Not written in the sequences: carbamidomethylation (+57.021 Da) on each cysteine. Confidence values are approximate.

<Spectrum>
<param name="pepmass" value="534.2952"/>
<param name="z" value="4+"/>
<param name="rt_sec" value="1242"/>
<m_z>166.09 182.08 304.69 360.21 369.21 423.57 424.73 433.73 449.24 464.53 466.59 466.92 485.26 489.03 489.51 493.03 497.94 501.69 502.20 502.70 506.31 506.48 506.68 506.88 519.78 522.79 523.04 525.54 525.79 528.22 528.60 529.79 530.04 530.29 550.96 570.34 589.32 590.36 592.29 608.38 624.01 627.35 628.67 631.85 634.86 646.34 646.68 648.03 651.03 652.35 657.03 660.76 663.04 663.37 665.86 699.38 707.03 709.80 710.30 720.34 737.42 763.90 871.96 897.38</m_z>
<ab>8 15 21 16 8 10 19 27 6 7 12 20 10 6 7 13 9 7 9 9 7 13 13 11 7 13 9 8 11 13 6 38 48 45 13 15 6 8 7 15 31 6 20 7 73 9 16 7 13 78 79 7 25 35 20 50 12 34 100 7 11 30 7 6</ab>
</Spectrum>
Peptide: RKQTERVIQEEESKKVF
Confidence in the match: 99%
Modified residues: none
Formula: C92H156N28O30
Calculated monoisotopic mass: 2133.1542 Da
Backbone bonds with an ion: 8 of 16
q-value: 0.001
Protein match: ATP-dependent Clp protease proteolytic subunit (clpP, P42380)
Organism: Chlamydomonas reinhardtii
Stretches of unproven order: R1-E5, R6-I8, S13-K15
Peak labels: 166.09 is y1, 608.38 is y5, 304.69 is y5²⁺, 737.42 is y6, 369.21 is y6²⁺, 433.73 is y7²⁺, 497.94 is y12³⁺, 506.31 is b8²⁺, 570.34 is b9²⁺, 634.86 is b10²⁺, 423.57 is b10³⁺, 699.38 is b11²⁺, 466.59 is b11³⁺, 763.90 is b12²⁺, 624.01 is b15³⁺, 657.03 is b16³⁺, 360.21 is y6-H2O²⁺, 424.73 is y7-H2O²⁺, 529.79 is prec-H2O⁴⁺, 530.04 is prec-NH3⁴⁺, 466.92 is b11³⁺ iso1, 530.29 is prec-NH3⁴⁺ iso1

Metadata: The sample was obtained from Chlamydomonas reinhardtii. Protease: chymotrypsin. MS instrument: Orbitrap Fusion Lumos | fragmentation: CID.